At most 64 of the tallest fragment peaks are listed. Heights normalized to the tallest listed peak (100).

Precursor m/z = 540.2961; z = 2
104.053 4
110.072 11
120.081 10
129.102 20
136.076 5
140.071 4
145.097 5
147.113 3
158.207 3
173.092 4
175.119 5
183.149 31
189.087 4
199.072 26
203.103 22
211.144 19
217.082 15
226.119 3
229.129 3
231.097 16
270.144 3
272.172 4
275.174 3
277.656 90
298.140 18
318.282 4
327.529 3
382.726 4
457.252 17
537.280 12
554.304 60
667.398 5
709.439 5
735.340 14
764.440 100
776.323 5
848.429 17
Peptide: DTVPLPPGGAR - firm, 99%
Mods: none
Elemental formula: C47H78N14O15
Calculated mass: 1078.5771 Da
Cleavages seen: 5 of 10
Taxon: Homo sapiens
Residues the ladder does not order: D1-T2, P4-L5, P7-A10
Matched peaks: [(175.119, "y1"), (457.252, "y5"), (229.129, "y5++"), (554.304, "y6"), (277.656, "y6++"), (764.440, "y8"), (382.726, "y8++"), (217.082, "b2"), (537.280, "y6-NH3"), (199.072, "b2-H2O"), (298.140, "b3-H2O"), (189.087, "a2"), (183.149, "internal-PL-CO"), (211.144, "internal-PL")]

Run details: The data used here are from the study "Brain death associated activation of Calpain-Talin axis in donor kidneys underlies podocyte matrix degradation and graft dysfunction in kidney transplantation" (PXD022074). Organism of origin: Homo sapiens. Proteolysis: trypsin. Recorded on Q Exactive HF.